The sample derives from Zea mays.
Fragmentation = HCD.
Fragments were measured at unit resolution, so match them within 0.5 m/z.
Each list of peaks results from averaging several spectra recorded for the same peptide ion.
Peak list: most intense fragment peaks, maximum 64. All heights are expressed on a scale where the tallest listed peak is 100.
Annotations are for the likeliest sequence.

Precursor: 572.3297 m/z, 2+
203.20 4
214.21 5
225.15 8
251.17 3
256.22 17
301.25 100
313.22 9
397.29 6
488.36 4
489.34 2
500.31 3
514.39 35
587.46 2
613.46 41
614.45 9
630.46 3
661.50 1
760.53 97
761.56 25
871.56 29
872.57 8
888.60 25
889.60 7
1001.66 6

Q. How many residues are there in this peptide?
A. 11 amino acid residues.

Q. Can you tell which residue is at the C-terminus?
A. Lysine, i.e. K.

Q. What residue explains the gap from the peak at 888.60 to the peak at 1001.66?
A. The observed gap, 113.06, agrees with the residue mass of leucine or isoleucine (L/I), 113.08.

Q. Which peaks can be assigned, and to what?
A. y3 (301.25) | y5 (514.39) | y6 (613.46) | y7 (760.53) | y8 (888.60) | y9 (1001.66) | b3 (256.22) | b6 (630.46) | y4-H2O (397.29) | y8-NH3 (871.56) | y6 13C (614.45) | y7 13C (761.56) | y8-NH3 13C (872.57) | y8 13C (889.60)

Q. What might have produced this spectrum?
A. AALQFVVNPGK (confident)